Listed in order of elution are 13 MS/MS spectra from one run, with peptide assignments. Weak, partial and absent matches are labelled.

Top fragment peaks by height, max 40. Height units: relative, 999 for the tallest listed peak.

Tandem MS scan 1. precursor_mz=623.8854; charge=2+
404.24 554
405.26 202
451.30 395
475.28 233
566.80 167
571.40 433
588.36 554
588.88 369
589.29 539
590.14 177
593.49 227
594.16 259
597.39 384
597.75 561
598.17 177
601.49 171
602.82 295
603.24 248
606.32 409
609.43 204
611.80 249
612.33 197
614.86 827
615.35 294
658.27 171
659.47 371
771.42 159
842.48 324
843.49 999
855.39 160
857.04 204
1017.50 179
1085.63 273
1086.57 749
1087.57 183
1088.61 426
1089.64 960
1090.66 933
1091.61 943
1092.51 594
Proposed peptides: none found

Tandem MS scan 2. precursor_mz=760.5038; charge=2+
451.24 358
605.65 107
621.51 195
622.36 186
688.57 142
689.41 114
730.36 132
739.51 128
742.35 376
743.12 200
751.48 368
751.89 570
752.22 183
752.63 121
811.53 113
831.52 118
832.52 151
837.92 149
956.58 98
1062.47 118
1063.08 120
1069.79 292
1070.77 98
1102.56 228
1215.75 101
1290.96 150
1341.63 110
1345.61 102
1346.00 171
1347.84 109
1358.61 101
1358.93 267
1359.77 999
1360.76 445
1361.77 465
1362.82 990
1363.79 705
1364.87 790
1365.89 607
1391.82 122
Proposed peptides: no peptide assigned

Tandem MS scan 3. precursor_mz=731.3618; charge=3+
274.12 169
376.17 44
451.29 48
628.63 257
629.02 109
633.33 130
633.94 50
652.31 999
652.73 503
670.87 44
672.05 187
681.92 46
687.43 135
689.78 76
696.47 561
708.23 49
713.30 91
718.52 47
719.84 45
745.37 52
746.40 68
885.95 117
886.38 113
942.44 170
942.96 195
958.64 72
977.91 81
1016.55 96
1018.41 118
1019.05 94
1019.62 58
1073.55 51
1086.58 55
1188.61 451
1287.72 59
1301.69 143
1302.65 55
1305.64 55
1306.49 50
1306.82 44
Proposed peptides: no peptide assigned

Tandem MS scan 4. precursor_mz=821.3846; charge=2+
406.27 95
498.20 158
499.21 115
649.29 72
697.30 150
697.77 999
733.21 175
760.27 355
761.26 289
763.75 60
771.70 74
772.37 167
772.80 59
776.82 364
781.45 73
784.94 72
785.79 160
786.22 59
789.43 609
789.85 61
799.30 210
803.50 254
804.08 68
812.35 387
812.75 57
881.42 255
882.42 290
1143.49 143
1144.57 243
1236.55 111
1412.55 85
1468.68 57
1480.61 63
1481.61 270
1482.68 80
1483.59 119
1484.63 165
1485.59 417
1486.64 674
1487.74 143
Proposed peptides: no peptide assigned

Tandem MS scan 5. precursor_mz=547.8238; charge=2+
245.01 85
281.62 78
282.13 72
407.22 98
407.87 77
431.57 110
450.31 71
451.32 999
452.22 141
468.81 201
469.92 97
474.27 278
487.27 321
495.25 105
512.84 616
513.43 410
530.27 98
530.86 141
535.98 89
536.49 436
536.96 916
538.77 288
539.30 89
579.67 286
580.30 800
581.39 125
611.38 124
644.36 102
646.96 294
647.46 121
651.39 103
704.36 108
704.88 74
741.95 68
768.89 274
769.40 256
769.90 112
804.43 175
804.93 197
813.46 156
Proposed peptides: no confident match

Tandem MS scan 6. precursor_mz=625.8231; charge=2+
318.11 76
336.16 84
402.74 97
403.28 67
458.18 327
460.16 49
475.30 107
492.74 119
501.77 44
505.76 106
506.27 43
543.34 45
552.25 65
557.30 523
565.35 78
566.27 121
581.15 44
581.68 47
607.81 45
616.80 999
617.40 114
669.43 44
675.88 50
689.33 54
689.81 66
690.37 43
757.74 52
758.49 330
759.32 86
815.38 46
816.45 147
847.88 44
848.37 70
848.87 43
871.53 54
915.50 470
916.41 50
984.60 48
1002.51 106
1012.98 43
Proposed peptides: no reliable match

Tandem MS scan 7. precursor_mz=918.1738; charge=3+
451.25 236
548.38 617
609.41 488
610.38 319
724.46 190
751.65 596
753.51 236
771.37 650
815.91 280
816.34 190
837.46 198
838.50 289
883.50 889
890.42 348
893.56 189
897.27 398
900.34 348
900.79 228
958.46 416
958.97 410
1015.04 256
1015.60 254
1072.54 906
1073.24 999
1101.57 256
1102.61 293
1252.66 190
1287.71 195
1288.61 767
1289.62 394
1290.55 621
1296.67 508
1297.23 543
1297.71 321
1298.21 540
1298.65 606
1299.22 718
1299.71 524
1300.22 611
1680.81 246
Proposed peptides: no confident match

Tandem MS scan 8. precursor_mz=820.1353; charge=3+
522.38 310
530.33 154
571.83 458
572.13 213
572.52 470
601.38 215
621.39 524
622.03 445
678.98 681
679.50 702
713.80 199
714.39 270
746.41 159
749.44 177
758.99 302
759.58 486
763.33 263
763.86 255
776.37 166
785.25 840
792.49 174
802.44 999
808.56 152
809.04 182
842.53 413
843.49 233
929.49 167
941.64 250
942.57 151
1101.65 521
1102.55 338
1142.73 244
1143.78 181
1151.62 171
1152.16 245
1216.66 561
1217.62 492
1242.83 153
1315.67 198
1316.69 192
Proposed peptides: not identified

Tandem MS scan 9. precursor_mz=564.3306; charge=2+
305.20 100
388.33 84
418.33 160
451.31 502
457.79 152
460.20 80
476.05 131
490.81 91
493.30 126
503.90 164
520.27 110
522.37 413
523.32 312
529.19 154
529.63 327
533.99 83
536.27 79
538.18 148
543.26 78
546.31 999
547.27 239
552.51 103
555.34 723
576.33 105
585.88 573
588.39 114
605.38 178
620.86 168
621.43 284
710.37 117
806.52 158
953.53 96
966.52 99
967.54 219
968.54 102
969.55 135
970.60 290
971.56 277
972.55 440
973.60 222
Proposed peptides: no confident match

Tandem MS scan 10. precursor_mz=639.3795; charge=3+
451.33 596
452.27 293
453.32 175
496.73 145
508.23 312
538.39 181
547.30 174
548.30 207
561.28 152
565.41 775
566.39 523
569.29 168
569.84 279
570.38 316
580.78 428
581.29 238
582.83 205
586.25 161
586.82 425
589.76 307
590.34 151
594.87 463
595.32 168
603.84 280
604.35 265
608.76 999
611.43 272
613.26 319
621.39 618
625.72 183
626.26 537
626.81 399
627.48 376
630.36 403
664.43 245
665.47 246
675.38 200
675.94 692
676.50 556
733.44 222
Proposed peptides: none found

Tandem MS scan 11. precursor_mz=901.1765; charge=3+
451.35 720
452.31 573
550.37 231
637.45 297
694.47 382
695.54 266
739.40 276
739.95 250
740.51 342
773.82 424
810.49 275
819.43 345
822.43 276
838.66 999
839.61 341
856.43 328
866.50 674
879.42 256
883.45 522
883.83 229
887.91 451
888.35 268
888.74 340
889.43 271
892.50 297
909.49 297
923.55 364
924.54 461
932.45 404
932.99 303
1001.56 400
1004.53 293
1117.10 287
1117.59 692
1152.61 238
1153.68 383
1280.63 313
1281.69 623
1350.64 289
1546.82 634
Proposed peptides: no confident match

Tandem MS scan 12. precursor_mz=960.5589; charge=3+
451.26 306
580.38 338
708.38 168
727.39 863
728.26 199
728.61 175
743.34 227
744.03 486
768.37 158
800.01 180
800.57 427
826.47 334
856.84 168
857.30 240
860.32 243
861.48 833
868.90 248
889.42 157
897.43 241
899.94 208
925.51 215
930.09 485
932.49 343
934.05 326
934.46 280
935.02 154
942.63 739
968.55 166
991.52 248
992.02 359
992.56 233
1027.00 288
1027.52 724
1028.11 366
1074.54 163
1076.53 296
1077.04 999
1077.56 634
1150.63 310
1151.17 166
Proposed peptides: no peptide assigned

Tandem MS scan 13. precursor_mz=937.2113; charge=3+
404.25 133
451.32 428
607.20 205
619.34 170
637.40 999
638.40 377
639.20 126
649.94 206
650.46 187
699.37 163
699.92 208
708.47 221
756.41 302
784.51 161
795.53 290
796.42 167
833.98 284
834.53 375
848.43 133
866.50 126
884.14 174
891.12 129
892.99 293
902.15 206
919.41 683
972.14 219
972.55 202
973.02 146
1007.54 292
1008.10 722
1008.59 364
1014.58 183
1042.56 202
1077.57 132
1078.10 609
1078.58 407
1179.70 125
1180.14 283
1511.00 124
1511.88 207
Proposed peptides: no reliable match

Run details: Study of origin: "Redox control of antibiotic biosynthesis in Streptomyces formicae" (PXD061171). Sample species: Streptomyces formicae. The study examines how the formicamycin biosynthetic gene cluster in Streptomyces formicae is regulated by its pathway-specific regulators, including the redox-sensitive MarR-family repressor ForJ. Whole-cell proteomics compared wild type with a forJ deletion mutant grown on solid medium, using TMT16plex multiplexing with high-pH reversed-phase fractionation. Sample details: material: whole-cell biomass; medium: SFM agar; time: 5 days growth. Proteolysis: trypsin. Measured on Orbitrap Eclipse (CID). Expect fragment mass errors of up to 0.5 m/z.